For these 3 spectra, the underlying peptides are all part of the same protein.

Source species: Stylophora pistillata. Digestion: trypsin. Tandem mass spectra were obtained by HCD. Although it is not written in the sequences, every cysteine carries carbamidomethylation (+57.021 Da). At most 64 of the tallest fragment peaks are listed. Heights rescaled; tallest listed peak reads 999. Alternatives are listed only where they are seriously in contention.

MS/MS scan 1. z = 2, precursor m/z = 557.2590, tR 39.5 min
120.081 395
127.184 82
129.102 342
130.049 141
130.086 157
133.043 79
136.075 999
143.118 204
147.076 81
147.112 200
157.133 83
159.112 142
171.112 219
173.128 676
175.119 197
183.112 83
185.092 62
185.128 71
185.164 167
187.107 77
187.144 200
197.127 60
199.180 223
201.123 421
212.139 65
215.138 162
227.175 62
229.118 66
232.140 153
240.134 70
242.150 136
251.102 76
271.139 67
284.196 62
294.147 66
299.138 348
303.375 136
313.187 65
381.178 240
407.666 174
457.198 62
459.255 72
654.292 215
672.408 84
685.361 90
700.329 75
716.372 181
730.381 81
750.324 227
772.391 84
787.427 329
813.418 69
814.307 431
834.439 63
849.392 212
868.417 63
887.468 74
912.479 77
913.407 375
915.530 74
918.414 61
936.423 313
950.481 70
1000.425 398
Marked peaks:
ion	m/z
y1	147.112
y2	294.147
y3	381.178
y5	654.292
y6 2+	407.666
y7 2+	457.198
y8	1000.425
b2	201.123
y1-H2O	129.102
y1-NH3	130.086
y6-CH4SO	750.324
y7-CH4SO	849.392
y8-CH4SO	936.423
b2-H2O	183.112
a2	173.128
immonium C(cam)	133.043
Proposed sequence: ISVCCLSM(ox)K
Certainty: 0.99

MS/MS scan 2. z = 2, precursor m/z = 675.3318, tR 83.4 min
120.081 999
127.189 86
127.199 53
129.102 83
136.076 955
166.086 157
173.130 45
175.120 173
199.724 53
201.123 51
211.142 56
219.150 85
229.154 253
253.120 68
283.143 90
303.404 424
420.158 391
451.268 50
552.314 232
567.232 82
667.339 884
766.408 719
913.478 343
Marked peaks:
ion	m/z
y1	175.120
y3	451.268
y4	552.314
y5	667.339
y6	766.408
y7	913.478
immonium F	120.081
immonium Y	136.076
Proposed sequence: CLYFVDTYIR
Certainty: 0.99

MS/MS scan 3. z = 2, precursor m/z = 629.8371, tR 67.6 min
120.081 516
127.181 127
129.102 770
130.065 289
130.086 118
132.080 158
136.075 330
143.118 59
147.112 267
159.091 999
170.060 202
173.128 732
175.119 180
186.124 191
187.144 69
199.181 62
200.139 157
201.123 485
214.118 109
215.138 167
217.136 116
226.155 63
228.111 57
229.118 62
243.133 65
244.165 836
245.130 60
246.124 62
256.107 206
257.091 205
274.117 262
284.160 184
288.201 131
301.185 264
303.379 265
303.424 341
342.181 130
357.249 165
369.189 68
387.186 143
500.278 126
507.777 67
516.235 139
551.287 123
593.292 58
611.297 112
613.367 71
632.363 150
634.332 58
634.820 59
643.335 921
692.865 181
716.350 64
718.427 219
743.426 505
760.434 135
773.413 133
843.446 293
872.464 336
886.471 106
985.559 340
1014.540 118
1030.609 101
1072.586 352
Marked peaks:
ion	m/z
y1	147.112
y2	244.165
y3	357.249
y7	743.426
y8	872.464
y9	985.559
y10	1072.586
b2	274.117
y1-H2O	129.102
y1-NH3	130.086
y2-H2O	226.155
b2-H2O	256.107
b3-H2O	369.189
a2	246.124
internal SLEG	387.186
immonium W	159.091
Proposed sequence: WSLEGSLEIPK
Certainty: 0.99

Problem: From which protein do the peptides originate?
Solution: Lethal(2) giant larvae protein-like 1 (Llgl1, A0A2B4RN89).

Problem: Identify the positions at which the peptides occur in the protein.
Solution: ISVCCLSMK (133-141), WSLEGSLEIPK (260-270), CLYFVDTYIR (710-719).

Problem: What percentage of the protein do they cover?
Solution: 3% of the sequence (30 out of 1172 residues).